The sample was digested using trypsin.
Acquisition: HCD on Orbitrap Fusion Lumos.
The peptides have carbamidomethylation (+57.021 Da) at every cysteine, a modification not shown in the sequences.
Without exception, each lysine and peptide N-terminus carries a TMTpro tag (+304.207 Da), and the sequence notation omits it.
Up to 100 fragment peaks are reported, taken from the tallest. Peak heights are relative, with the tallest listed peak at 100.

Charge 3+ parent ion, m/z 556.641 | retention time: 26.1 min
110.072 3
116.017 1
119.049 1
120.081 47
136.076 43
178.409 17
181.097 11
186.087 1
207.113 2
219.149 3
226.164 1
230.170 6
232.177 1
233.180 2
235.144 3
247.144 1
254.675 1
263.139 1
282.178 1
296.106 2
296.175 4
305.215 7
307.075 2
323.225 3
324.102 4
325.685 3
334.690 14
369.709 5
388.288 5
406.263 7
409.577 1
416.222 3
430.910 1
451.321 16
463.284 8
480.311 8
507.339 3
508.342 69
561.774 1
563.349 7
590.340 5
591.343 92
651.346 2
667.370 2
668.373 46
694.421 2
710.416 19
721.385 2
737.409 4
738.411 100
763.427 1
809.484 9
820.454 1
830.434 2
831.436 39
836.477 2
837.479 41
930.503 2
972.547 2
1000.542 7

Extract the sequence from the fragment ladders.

Neutral precursor mass: 1666.901 Da, from m/z 556.641 at charge 3+.

The y series is read from the C-terminus and starts from water plus a proton (19.018):
y1 451.321: +432.303 = K(+304.21)
y2 508.342: +57.021 = G
y3 668.373: +160.031 = C(+57.02)
y4 831.436: +163.063 = Y
y5 930.503: +99.067 = V
Going from the last y ion to the whole peptide (MH+): 737.41 = a gap (residues unknown)

b ladder as read from the N-terminus, with a proton (1.007) as the base:
b1 406.263: +405.256 = T with the terminal +304.21
b2 463.284: +57.021 = G
b3 591.343: +128.059 = Q
b4 738.411: +147.068 = F
b5 837.479: +99.068 = V
b6 1000.542: +163.063 = Y
What is left from the last b ion to MH+ less water: 649.36 = a gap (residues unknown)

Matched peptide: TGQFVYCGK. Calculated mass: 1666.900 Da.

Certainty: confident
Fragment assignments:
* 451.32 = y1
* 226.16 = y1^2
* 508.34 = y2
* 254.68 = y2^2
* 668.37 = y3
* 334.69 = y3^2
* 831.44 = y4
* 416.22 = y4^2
* 930.50 = y5
* 406.26 = b1
* 463.28 = b2
* 591.34 = b3
* 738.41 = b4
* 837.48 = b5
* 1000.54 = b6
* 651.35 = y3-NH3
* 721.39 = b4-NH3
* 820.45 = b5-NH3
* 563.35 = a3
* 710.42 = a4
* 809.48 = a5
* 972.55 = a6
* 186.09 = int GQ
* 219.15 = int FV-CO
* 235.14 = int VY-CO
* 247.14 = int FV
* 263.14 = int VY
* 296.11 = int YC-CO
* 324.10 = int YC
* 120.08 = imm(F)
* 136.08 = imm(Y)
* 305.22 = cleaved tag